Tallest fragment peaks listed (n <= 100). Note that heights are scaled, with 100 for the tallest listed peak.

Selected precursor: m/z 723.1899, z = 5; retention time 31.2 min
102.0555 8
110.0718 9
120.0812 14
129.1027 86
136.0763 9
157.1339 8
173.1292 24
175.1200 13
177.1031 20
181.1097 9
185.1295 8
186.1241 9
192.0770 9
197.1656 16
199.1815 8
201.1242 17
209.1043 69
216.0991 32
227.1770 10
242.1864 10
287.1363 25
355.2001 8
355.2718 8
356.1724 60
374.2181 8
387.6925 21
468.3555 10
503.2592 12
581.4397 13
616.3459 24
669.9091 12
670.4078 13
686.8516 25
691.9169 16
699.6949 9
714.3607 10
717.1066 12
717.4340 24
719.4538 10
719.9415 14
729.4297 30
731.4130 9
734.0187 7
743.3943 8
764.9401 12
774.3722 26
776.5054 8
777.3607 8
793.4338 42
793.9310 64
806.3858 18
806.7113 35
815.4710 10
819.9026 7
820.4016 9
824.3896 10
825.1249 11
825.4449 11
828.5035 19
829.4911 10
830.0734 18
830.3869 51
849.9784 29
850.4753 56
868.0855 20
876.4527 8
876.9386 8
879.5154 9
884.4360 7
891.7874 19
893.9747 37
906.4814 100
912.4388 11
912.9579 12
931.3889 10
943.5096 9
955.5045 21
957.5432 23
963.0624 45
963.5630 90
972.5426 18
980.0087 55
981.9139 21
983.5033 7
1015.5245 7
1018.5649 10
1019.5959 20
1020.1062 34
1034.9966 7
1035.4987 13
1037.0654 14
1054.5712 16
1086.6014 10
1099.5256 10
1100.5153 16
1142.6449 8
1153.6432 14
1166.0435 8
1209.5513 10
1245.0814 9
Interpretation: SLVDKPEDVQVTEVEGEQTSVLELKVAKEDLGK
Estimated confidence: strong, 90%
Next best: nothing close
PTMs: none | Elemental formula: C156H263N39O58 | Intensity explained: 12% | Bond coverage: 9 of 32 | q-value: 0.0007 | Protein match: RNA-binding protein KhpA (khpA, Q72DU1) | Protein positions: 12-44 | Residues whose order the peaks leave open: S1-L2, V3-D8, Q10-E13, G16-E17, S20-K33
Fragment matches:
102.06 imm(E)
129.10 y1-H2O
173.13 a2
186.12 y2-H2O
201.12 b2
743.39 y7-NH3
764.94 y14++
815.47 y15++
879.52 y16++
884.44 b8
972.54 y18++
983.50 b9
1037.07 y19++
1086.60 y20++
Likely interfering peptide: KILLLGSGELGKEVIIEAQR, 3+, precursor 722.77. Ions: y1 175.12, b2 242.19, b3 355.27, y3 374.22, b4 468.36, y4 503.26, b5 581.44, y5 616.35, y6 729.43, y8 957.54

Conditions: Species listed for the study: Nitratidesulfovibrio vulgaris str. Hildenborough and Methanococcus maripaludis S2. Recorded for this sample: material: whole cells; medium: CCMA medium, anaerobic, 37 °C; time: stationary phase. Proteolysis: trypsin. Tandem mass spectra were obtained on Orbitrap Exploris 480 by means of HCD fragmentation.